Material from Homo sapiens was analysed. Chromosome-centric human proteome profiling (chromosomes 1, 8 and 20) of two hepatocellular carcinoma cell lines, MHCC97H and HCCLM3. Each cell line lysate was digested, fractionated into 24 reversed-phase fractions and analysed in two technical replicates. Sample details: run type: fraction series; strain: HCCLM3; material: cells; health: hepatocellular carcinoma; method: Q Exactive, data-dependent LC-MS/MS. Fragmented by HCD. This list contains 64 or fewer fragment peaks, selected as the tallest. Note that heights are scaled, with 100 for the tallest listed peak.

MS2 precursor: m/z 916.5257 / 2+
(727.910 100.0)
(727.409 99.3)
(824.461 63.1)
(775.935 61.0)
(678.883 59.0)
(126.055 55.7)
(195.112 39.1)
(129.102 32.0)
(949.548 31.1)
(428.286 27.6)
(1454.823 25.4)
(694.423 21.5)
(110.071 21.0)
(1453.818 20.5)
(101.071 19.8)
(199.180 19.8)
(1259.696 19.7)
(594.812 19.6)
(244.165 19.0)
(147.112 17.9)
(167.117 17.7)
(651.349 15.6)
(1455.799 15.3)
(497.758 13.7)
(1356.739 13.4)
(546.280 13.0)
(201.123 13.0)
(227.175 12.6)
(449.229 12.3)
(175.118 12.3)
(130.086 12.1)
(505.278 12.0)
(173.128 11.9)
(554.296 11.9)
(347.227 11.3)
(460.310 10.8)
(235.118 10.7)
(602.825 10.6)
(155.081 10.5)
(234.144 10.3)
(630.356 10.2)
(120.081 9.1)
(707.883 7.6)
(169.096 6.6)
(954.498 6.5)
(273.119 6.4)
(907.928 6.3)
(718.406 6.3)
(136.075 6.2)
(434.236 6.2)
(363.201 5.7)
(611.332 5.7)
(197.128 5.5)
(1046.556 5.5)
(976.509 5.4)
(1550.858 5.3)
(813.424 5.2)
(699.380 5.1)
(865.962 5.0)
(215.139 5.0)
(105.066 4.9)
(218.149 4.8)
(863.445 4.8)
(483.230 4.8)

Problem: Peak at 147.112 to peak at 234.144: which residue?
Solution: The interval measures 87.032 and matches serine (S), residue mass 87.032.

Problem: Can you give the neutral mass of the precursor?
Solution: 1831.037 Da, where the mass equals 2 times (m/z − 1.00728).

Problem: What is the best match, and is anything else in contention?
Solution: LAPPPPPAAAPGTPHLLSK
Match confidence: secure, 99%
Close rivals: none in contention

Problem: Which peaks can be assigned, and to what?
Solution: imm H at 110.071; y(1)-H2O at 129.102; y(1)-NH3 at 130.086; y(1) at 147.112; int(PG) at 155.081; b(2)-H2O at 167.117; int(AP) at 169.096; int(LS-CO) at 173.128; int(PP) at 195.112; int(LL-CO) at 199.180; int(LS) at 201.123; int(LL) at 227.175; y(2) at 234.144; int(PH) at 235.118; y(3) at 347.227; int(APPP) at 363.201; int(PPPAA) at 434.236; y(4) at 460.310; int(PPPAAA) at 505.278; y(13)^2 at 630.356; y(14)^2 at 678.883; y(6) at 694.423; y(15)-H2O^2 at 718.406; y(15)^2 at 727.409; y(15)^2+i at 727.910; y(16)^2 at 775.935; y(17)^2 at 824.461; y(9) at 949.548; y(13) at 1259.696; y(15) at 1453.818; y(15)+i at 1454.823; y(16) at 1550.858

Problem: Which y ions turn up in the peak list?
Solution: y1, y2, y3, y4, y6, y9, y13, y14, y15, y16 and y17.

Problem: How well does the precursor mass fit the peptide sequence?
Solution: The computed m/z is 916.5251; the error is therefore +0.7 ppm.

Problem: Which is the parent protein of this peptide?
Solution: Probable fibrosin-1 (FBRS, Q9HAH7), residues 409 to 427.